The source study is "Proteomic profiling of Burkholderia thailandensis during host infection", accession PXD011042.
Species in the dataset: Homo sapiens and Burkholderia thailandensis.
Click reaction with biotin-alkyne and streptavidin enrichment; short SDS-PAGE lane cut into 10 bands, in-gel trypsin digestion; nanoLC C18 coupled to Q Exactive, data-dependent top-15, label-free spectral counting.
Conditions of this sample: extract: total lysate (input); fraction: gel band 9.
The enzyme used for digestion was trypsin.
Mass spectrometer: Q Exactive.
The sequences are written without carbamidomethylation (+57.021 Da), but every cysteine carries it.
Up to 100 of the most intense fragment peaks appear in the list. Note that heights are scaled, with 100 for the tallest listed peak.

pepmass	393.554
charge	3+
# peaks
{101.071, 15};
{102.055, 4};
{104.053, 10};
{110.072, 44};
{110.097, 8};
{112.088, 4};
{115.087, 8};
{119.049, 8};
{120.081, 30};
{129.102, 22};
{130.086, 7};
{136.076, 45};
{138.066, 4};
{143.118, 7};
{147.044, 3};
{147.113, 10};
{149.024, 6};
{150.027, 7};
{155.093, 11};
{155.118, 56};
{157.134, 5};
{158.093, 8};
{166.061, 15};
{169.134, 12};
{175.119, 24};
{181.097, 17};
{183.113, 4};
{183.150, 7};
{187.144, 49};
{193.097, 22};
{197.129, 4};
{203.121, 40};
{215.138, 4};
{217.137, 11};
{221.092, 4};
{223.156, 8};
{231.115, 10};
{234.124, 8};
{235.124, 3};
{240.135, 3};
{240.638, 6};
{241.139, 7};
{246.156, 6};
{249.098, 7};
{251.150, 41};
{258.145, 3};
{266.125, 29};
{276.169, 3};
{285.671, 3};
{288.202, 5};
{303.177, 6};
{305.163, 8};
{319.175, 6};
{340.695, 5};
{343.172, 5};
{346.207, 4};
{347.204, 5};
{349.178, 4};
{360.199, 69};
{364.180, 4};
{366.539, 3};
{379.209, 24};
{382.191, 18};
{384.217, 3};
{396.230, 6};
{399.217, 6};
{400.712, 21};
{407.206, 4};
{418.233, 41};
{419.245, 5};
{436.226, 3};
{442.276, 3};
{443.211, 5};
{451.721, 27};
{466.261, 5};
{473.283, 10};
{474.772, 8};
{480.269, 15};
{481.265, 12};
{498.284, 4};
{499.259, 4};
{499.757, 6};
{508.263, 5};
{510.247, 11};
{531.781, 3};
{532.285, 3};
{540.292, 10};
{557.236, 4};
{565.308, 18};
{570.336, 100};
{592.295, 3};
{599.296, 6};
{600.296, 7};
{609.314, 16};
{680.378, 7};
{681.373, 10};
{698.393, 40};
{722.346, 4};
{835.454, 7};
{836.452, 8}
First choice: VMIHQPLGGAR (99%)
Elemental formula: C51H87N17O13S; Cleavages seen: 10 of 10; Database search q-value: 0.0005; Taxon: Burkholderia thailandensis; Precursor neutral mass: 1177.640 Da; Stretches of unproven order: none
Fragment annotation:
175.119: y1 +R
246.156: y2 +A
303.177: y3 +G
360.199: y4 +G
473.283: y5 +L
570.336: y6 +P
285.671: y6++
698.393: y7 +Q
835.454: y8 +H
418.233: y8++
474.772: y9++ +I
540.292: y10++ +M
231.115: b2 +VM
609.314: b5 +IHQ
305.163: b5++
158.093: y1-NH3
343.172: y4-NH3
681.373: y7-NH3
466.261: y9-NH3++
531.781: y10-NH3++
592.295: b5-NH3
203.121: a2
379.209: int. IHQ
382.191: int. MIH
510.247: int. MIHQ
101.071: immonium Q
104.053: immonium M
110.072: immonium H
112.088: immonium R-NH3
532.285: y10-NH3++ isotope